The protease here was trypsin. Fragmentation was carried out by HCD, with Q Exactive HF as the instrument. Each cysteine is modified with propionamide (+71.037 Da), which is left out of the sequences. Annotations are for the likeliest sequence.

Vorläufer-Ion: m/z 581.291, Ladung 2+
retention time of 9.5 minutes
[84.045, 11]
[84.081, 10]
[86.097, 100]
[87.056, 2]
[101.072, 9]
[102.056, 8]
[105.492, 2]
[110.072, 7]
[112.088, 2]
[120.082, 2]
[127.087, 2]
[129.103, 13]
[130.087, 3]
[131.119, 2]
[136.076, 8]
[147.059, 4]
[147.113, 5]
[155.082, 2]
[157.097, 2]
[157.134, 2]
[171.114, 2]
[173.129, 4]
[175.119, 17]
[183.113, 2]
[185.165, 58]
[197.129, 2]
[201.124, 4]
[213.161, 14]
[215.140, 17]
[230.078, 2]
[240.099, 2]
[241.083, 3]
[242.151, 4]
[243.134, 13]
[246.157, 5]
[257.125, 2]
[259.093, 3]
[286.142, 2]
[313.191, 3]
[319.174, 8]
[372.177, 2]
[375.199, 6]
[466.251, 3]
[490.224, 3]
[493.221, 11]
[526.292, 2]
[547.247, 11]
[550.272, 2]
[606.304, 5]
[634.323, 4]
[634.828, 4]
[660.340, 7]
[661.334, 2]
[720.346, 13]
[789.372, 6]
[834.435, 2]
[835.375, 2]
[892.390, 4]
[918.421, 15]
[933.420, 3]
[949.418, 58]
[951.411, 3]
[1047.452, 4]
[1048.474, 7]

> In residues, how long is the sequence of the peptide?
11 residues in total.

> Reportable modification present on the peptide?
No, nothing to report.

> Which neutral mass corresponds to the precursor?
1160.567 Da = 2 × (m/z − 1.00728).

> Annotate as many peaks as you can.
175.119 is y1 +R | 319.174 is y3 +SG | 493.221 is y4 +C | 606.304 is y5 +L | 720.346 is y6 +N | 835.375 is y7 +D | 892.390 is y8 +G | 949.418 is y9 +G | 1048.474 is y10 +V | 213.161 is b2 +LV | 185.165 is a2 | 129.103 is VG-CO internal | 157.097 is VG internal | 230.078 is DN internal | 86.097 is immonium L/I | 87.056 is immonium N | 112.088 is immonium R-NH3

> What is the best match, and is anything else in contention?
LVGGDNLCSGR (confidence 0.90)
Likely interfering peptide: IEEELGDEAR, 2+, precursor 580.78. Ions: 243.134 is b2 | 246.157 is y2 | 372.177 is b3 | 375.199 is y3 | 490.224 is y4 | 547.247 is y5 | 789.372 is y7 | 918.421 is y8